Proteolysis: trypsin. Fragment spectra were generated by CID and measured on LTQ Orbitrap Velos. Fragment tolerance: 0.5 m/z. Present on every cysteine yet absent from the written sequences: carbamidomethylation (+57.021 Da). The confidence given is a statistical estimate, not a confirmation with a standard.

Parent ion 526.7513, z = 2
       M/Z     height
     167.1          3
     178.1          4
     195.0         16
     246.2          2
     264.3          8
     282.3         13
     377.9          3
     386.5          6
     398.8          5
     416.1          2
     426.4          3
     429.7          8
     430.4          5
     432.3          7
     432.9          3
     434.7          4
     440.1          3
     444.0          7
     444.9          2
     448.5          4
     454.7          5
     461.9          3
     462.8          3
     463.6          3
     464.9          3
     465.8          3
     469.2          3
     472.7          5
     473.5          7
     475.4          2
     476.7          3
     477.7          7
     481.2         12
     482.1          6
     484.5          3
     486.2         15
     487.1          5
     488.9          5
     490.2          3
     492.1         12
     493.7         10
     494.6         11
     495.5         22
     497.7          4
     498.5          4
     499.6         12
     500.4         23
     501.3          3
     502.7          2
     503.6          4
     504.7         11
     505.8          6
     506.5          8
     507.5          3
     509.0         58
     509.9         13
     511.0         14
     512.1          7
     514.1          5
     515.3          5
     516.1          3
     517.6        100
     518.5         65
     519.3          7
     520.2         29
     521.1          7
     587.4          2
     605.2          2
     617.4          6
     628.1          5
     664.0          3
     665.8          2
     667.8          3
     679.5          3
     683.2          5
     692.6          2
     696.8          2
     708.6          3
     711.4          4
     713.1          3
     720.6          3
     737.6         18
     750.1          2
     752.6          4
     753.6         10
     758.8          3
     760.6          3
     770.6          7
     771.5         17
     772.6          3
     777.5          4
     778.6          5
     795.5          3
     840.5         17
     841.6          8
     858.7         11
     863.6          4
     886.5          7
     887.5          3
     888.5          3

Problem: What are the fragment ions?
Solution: y3+ +R(+10)PR(+10) 448.5, y6+ +SCY 858.7, b2+ +GH 195.0, b5-H2O+ 587.4, b3-H2O+ or y2-H2O+ 264.3, y2+ or b3+ 282.3, b6-H2O+ or y5-H2O+ 753.6, y5+ or b6+ 771.5, y6-H2O+ or a7+ 840.5, prec-H2O++ 517.6

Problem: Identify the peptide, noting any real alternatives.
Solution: GHSCYR(+10)PR(+10)
Probability correct: 98%

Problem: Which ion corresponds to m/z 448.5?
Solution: The signal at m/z 448.5 corresponds to y3+, namely the last 3 residues (RPR), charge 1+.